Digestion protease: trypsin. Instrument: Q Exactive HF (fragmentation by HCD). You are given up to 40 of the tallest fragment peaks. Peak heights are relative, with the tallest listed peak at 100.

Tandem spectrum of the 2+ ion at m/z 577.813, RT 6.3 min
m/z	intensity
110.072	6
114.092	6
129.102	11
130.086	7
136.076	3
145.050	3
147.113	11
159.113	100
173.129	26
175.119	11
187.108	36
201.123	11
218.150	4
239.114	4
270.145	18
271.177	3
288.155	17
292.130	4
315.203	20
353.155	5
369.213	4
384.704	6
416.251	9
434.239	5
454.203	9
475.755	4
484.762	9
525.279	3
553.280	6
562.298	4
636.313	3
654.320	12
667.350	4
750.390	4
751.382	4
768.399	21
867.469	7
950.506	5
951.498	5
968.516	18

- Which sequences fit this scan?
  SVTVTNHTPAK
Reliability: 0.99

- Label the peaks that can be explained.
  - imm. H, 110.072
- y1-H2O, 129.102
- y1-NH3, 130.086
- y1, 147.113
- a2, 159.113
- b2, 187.108
- y2-NH3, 201.123
- y2, 218.150
- internal HT, 239.114
- b3-H2O, 270.145
- b3, 288.155
- y3, 315.203
- internal TNH, 353.155
- b4-H2O, 369.213
- y7^2, 384.704
- y4, 416.251
- y8^2, 434.239
- internal TNHT, 454.203
- y9-H2O^2, 475.755
- y9^2, 484.762
- y6, 667.350
- y7-H2O, 750.390
- y7, 768.399
- y8, 867.469
- y9-H2O, 950.506
- y9-NH3, 951.498
- y9, 968.516

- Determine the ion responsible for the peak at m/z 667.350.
  The peak at m/z 667.350 is assigned to y6, which represents the last 6 residues (NHTPAK), charge 1+.

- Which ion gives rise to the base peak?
  Ion: a2. m/z: 159.113. Corresponds to the first 2 residues (SV), charge 1+, minus CO.